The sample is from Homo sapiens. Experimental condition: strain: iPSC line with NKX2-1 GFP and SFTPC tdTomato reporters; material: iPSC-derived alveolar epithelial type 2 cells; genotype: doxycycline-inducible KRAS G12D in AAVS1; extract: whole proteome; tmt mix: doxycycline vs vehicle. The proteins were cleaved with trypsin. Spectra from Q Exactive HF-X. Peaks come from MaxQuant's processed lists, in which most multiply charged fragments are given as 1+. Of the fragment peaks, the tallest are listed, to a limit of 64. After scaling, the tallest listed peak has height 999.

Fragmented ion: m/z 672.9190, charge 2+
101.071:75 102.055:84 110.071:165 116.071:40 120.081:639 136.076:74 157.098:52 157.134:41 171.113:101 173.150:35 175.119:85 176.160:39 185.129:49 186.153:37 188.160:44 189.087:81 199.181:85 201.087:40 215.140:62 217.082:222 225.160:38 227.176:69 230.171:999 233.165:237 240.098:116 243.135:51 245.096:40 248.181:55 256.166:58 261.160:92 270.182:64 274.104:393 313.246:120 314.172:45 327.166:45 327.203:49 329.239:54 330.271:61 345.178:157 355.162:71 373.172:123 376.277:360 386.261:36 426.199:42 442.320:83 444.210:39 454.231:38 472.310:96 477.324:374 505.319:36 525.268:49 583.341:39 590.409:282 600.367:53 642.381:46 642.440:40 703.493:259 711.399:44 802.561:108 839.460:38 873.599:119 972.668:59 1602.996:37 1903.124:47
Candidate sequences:
1. SEGVVAVLLTK[TMT6plex] (99%)
Modified residues: a TMT 6/10/11-plex tag on K11; Elemental formula: C58[13C]4H110N13[15N]O18; Calculated monoisotopic mass: 1343.8227 Da; Intensity explained: 54%; Bonds covered: 9 of 10; Protein: Fatty acid synthase (FASN, P49327); Neutral mass: 1343.823 Da; Order not fixed by the main ion series: S1-E2
Assignments:
tag ion 230.171
b3+ 274.104
y2+ 477.324
y1+ 376.277
y3+ 590.409
y4+ 703.493
b2+ 217.082
a4+ 345.178
b4+ 373.172
y6+ 873.599
y5+ 802.561
immonium E 102.055
a2+ 189.087
b4-H2O+ 355.162
internal VVA 270.182
y7+ 972.668
internal GVV 256.166
internal GVVA 327.203
b6-H2O+ 525.268
b5-H2O+ 454.231